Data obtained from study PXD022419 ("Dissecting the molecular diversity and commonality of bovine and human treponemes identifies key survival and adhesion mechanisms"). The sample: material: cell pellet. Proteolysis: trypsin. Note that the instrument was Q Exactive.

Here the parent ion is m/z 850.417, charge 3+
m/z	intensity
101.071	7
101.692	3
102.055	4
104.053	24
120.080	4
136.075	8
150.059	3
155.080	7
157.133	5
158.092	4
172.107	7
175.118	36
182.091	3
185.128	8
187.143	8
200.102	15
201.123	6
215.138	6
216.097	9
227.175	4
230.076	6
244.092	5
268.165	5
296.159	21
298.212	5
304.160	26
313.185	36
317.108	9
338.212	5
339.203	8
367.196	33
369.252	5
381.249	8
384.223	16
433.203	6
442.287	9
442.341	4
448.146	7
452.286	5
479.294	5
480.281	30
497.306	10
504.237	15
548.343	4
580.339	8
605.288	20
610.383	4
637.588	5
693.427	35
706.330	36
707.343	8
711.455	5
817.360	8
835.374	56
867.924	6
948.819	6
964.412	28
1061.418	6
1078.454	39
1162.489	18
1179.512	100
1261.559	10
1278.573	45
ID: QALALLTISDNMVTNEETTAEER
Assignment confidence: very high
Modified residues: none | Calculated monoisotopic mass: 2548.2327 Da | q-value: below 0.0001 | Protein match: Uridine phosphorylase (HMPREF9195_00019, A0AA87NT45) | Residues: 194-216 | Order not shown by the fragments: Q1-A2, T7-M12
Interpreted peaks:
101.071	7	a1
101.692	3	?
102.055	4	immonium E
104.053	24	immonium M
120.080	4	?
136.075	8	?
150.059	3	?
155.080	7	?
157.133	5	internal AL-CO
158.092	4	y1-NH3
172.107	7	a2
175.118	36	y1
182.091	3	b2-H2O
185.128	8	internal AL
187.143	8	internal LT-CO
200.102	15	b2
201.123	6	internal IS
215.138	6	internal LT
216.097	9	internal TN
227.175	4	internal LL
230.076	6	internal DN
244.092	5	internal NE
268.165	5	?
296.159	21	b3-NH3
298.212	5	internal LAL
304.160	26	y2
313.185	36	b3
317.108	9	internal SDN
338.212	5	?
339.203	8	?
367.196	33	b4-NH3
369.252	5	?
381.249	8	?
384.223	16	b4
433.203	6	y3
442.287	9	?
442.341	4	?
448.146	7	internal SDNM
452.286	5	?
479.294	5	b5-H2O
480.281	30	b5-NH3
497.306	10	b5
504.237	15	y4
548.343	4	?
580.339	8	?
605.288	20	y5
610.383	4	b6
637.588	5	?
693.427	35	b7-H2O
706.330	36	y6
707.343	8	?
711.455	5	?
817.360	8	y7-H2O
835.374	56	y7
867.924	6	?
948.819	6	?
964.412	28	y8
1061.418	6	y9-NH3
1078.454	39	y9
1162.489	18	y10-NH3
1179.512	100	y10
1261.559	10	y11-NH3
1278.573	45	y11